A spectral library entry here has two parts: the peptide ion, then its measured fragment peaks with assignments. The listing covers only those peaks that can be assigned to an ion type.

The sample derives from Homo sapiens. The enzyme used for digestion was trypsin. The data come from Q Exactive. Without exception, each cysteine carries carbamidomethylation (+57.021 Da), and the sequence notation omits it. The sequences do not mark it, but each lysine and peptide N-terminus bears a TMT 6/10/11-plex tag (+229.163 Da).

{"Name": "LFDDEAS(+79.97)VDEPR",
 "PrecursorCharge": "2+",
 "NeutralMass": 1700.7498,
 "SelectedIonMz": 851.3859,
 "peakList": [[272.171, 999, "y2"], [230.170, 851, "tag ion"], [175.119, 377, "y1"], [720.375, 341, "b4"], [120.081, 340, "Imm-F"], [605.348, 242, "b3"], [343.253, 225, "b1"], [255.144, 204, "y2-NH3"], [401.213, 204, "y3"], [315.258, 174, "a1"], [849.415, 150, "b5"], [802.391, 147, "p-H3PO4++"], [1203.570, 137, "b9-H3PO4"], [158.092, 131, "y1-NH3"], [884.408, 127, "y8-H3PO4"], [999.433, 106, "y9-H3PO4"], [383.203, 91, "y3-H2O"], [755.365, 85, "y7-H3PO4"], [490.322, 82, "b2"], [245.076, 79, "DE internal"], [989.476, 69, "b7-H3PO4"], [112.087, 67, "Imm-R-NH3"], [1261.531, 52, "y11-H3PO4"], [1332.609, 46, "b10-H3PO4"], [920.456, 41, "b6"], [360.103, 41, "DDE internal"], [231.060, 41, "DD internal"], [821.424, 40, "a5"]]}
Confidence: secure, 99%

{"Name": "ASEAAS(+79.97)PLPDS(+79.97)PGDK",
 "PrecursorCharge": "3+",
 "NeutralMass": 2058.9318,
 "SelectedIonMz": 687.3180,
 "peakList": [[230.170, 999, "tag ion"], [376.275, 677, "y1"], [517.281, 379, "b3"], [645.377, 377, "y4"], [588.319, 376, "b4"], [728.377, 353, "b6-H3PO4"], [548.324, 306, "y3"], [491.299, 188, "y2"], [825.428, 185, "b7-H3PO4"], [357.702, 157, "y5-H3PO4++"], [323.192, 132, "y4++"], [714.398, 129, "y5-H3PO4"], [659.355, 103, "b5"], [301.207, 101, "b1"], [380.085, 101, "PDS(+79.97) internal"], [938.515, 84, "b8-H3PO4"], [489.287, 76, "a3"], [560.324, 75, "a4"]]}
Confidence: secure, 99%

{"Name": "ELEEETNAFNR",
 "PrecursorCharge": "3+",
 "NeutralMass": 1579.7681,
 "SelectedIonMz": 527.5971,
 "peakList": [[359.212, 999, "b1"], [601.339, 893, "b3"], [472.296, 734, "b2"], [730.380, 539, "b4"], [120.081, 515, "Imm-F"], [230.170, 482, "tag ion"], [175.119, 443, "y1"], [507.267, 400, "y4"], [436.230, 355, "y3"], [621.310, 315, "y5"], [331.217, 279, "a1"], [272.135, 246, "y2-NH3"], [702.385, 239, "a4"], [444.301, 223, "a2"], [573.344, 222, "a3"], [289.162, 208, "y2"], [158.092, 183, "y1-NH3"], [241.081, 172, "EE-H2O internal"], [604.283, 171, "y5-NH3"], [859.422, 163, "b5"], [722.355, 151, "y6"], [831.428, 101, "a5"], [419.203, 96, "y3-NH3"], [216.097, 76, "TN internal"], [705.331, 65, "y6-NH3"], [112.086, 64, "Imm-R-NH3"], [262.118, 63, "FN internal"], [186.087, 62, "NA internal"], [333.155, 53, "NAF internal"], [851.399, 53, "y7"], [942.464, 53, "b6-H2O"], [259.092, 50, "EE internal"]]}
Confidence: secure, 99%

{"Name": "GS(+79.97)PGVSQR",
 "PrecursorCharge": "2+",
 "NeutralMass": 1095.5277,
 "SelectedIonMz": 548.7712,
 "peakList": [[499.782, 999, "p-H3PO4++"], [356.212, 913, "b2-H3PO4"], [643.351, 858, "y6"], [175.119, 728, "y1"], [230.170, 479, "tag ion"], [287.191, 268, "b1"], [510.288, 258, "b4-H3PO4"], [158.092, 227, "y1-NH3"], [609.356, 188, "b5-H3PO4"], [112.087, 170, "Imm-R-NH3"], [390.209, 170, "y3"], [216.097, 165, "SQ internal"], [259.196, 146, "a1"], [608.264, 133, "b4"], [625.343, 113, "y6-H2O"], [286.150, 113, "y2-NH3"], [696.384, 99, "b6-H3PO4"], [373.182, 83, "y3-NH3"], [454.190, 81, "b2"], [626.323, 73, "y6-NH3"], [546.301, 65, "y5"], [303.177, 60, "y2"], [426.196, 51, "a2"]]}
Confidence: secure, 99%

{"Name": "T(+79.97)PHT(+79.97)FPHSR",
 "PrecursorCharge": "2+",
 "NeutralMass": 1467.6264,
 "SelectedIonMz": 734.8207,
 "peakList": [[230.170, 999, "tag ion"], [960.476, 430, "y8-H3PO4"], [175.119, 357, "y1"], [496.261, 275, "y4"], [110.071, 268, "Imm-H"], [726.368, 200, "y6-H3PO4"], [411.184, 164, "b1"], [643.327, 134, "y5"], [863.426, 124, "y7-H3PO4"], [112.087, 117, "Imm-R-NH3"], [479.236, 107, "y4-NH3"], [262.150, 62, "y2"]]}
Confidence: secure, 99%

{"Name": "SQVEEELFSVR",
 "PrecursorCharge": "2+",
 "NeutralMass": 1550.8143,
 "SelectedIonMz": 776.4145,
 "peakList": [[230.170, 999, "tag ion"], [120.081, 822, "Imm-F"], [175.119, 618, "y1"], [931.455, 521, "b6"], [445.259, 330, "b2"], [673.371, 274, "b4"], [802.413, 246, "b5"], [317.202, 234, "b1"], [158.092, 200, "y1-NH3"], [544.329, 198, "b3"], [1044.537, 198, "b7"], [621.372, 188, "y5"], [903.464, 139, "a6"], [879.458, 110, "y7"], [750.419, 96, "y6"], [1008.502, 91, "y8"], [112.087, 74, "Imm-R-NH3"], [516.337, 67, "a3"]]}
Confidence: secure, 99%